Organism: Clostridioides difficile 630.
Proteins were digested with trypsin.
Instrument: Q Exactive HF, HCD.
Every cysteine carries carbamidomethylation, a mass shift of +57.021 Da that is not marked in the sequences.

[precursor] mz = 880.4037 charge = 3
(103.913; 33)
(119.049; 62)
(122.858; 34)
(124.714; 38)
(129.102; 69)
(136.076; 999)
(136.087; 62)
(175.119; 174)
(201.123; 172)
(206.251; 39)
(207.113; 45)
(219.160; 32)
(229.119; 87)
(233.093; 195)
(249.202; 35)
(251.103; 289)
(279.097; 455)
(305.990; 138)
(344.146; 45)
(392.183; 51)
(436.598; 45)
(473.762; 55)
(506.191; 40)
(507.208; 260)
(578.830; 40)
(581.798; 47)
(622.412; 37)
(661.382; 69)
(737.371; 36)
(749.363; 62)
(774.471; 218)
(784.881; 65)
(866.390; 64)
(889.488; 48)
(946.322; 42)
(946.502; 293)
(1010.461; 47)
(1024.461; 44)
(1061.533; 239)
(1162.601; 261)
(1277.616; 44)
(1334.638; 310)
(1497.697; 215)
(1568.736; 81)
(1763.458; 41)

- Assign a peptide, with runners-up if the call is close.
  YDLDLSNSYAYGDTN[+0.9840]GDINMLKR - confident

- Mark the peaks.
  136.076 imm(Y) | 175.119 y1 | 201.123 LS internal | 229.119 DL internal | 251.103 a2 | 279.097 b2 | 344.146 DLD internal | 392.183 b3 | 473.762 y8²⁺ | 507.208 b4 | 581.798 y10²⁺ | 661.382 y5 | 749.363 y13²⁺ | 774.471 y6 | 784.881 y14²⁺ | 866.390 y15²⁺ | 889.488 y7 | 946.502 y8 | 1010.461 y18²⁺ | 1061.533 y9 | 1162.601 y10 | 1277.616 y11 | 1334.638 y12 | 1497.697 y13 | 1568.736 y14

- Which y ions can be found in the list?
  y1, y5, y6, y7, y8, y9, y10, y11, y12, y13, y14, y15 and y18.